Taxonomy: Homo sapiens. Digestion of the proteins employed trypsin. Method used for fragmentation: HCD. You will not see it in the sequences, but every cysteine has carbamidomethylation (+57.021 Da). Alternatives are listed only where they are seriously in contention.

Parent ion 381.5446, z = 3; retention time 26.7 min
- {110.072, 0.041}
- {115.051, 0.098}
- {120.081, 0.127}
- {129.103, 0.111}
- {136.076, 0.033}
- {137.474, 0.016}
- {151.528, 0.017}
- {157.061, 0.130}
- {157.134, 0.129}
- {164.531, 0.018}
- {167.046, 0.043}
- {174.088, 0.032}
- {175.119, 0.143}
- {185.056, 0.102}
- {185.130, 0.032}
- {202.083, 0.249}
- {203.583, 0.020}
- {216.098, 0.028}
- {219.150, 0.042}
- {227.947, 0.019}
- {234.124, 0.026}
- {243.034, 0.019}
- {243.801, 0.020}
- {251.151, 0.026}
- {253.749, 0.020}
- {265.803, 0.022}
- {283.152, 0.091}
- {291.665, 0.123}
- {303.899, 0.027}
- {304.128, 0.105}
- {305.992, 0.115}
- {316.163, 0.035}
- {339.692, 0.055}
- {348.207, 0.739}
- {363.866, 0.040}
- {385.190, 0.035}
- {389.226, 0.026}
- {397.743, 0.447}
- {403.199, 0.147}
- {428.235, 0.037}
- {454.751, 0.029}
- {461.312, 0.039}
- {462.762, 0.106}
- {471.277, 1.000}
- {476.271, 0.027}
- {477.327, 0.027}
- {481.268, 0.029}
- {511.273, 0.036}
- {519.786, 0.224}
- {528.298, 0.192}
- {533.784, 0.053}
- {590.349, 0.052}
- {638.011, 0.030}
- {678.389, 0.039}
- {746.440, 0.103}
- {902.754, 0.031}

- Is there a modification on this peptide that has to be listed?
  Nope.

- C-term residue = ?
  Residue: arginine (R).

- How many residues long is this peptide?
  Number of residues: 9.

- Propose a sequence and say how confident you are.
  SNFVLHNRR 99%

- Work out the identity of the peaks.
  y1 +R 175.119, y4^2 +HNR 291.665, y5^2 +L 348.207, y6^2 +V 397.743, y7^2 +F 471.277, y8^2 +N 528.298, b2 +SN 202.083, y3-NH3 428.235, y4-NH3^2 283.152, y5-NH3^2 339.692, y6-NH3^2 389.226, y7-NH3^2 462.762, y8-NH3^2 519.786, b2-NH3 185.056, a2 174.088, internal LH 251.151, imm(H) 110.072, imm(F) 120.081